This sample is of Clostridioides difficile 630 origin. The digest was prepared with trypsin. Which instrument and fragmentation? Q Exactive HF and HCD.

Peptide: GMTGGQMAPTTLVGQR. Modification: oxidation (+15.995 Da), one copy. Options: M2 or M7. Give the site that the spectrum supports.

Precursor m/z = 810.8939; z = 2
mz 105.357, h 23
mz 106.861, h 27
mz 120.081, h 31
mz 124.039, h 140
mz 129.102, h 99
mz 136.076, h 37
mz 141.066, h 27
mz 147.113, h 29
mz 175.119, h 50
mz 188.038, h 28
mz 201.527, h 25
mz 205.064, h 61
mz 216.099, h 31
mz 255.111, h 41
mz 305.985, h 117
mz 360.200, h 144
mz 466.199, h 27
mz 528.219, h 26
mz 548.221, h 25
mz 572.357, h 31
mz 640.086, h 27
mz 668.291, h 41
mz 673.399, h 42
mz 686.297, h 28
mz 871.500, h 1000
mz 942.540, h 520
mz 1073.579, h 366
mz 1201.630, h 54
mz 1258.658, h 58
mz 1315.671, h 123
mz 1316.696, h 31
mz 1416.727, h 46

The modified residue is M2: GM[Oxidation]TGGQMAPTTLVGQR. The site that agrees with b2+ at 205.064, y10+ at 1073.579 and y13+ at 1315.671 is M2 and not M7.

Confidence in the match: 0.99
Identified fragments: y8+ = 871.500, y9+ = 942.540, y10+ = 1073.579, y3+ = 360.200, y13+ = 1315.671, b2+ = 205.064, y12+ = 1258.658, y11+ = 1201.630, y1+ = 175.119, y14+ = 1416.727, y6+ = 673.399, y5+ = 572.357, int(TGG) = 216.099, b8-CH4SO+ = 686.297, b2-CH4SO+ = 141.066, b6+ = 548.221